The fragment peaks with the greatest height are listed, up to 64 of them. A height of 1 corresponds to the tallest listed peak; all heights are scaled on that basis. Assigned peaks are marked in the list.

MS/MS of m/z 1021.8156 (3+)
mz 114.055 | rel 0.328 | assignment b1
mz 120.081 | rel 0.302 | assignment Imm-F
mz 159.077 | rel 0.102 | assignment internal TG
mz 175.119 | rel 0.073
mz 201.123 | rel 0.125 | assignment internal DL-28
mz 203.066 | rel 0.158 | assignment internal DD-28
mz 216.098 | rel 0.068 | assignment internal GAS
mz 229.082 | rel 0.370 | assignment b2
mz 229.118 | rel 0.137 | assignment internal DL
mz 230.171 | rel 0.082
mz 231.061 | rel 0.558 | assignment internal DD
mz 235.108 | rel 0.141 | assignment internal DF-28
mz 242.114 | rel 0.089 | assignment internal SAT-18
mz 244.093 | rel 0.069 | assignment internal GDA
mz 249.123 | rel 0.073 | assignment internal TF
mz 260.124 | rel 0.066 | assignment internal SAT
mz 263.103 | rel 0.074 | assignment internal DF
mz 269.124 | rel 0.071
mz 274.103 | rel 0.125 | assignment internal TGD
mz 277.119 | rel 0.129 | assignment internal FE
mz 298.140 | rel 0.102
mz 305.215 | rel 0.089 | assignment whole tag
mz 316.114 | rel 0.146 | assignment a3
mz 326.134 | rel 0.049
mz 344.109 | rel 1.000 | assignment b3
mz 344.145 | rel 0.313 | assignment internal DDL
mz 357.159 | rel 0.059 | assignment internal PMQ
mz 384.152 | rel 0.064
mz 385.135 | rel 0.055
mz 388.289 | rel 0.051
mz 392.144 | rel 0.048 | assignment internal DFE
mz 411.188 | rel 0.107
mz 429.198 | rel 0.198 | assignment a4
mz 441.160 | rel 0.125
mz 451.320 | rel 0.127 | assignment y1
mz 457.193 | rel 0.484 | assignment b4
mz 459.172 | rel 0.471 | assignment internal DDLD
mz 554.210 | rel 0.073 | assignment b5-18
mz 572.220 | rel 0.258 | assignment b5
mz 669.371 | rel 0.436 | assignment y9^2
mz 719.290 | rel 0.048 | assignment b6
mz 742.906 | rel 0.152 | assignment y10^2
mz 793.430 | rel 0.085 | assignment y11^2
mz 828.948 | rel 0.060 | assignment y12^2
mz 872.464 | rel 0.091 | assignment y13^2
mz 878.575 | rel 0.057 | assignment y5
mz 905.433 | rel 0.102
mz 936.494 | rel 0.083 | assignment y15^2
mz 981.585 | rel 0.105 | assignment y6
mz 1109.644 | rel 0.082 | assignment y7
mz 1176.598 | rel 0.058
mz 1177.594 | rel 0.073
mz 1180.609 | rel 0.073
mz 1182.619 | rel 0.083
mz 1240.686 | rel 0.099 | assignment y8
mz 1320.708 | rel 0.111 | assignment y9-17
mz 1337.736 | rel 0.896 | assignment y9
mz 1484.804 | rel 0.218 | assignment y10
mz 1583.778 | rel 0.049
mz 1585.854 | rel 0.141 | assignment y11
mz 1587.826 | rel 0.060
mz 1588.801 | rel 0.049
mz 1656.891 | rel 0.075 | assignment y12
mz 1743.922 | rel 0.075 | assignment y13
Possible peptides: {"[Acetyl]-ADDLDFETGDAGASATFPMQCSALRK[TMTpro]": "very high"}
Modifications: acetylation on the N-terminus and a TMTpro tag on K26
Backbone bonds with an ion: 17 of 25
Order not fixed by the main ion series: E7-A11, G12-A13, S22-R25

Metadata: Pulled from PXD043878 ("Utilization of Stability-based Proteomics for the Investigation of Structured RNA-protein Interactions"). The sample is from Homo sapiens. Experimental condition: strain: LNCaP; material: nuclear lysate. Proteolysis was carried out with trypsin. Instrument: Orbitrap Exploris 480 (fragmentation by HCD).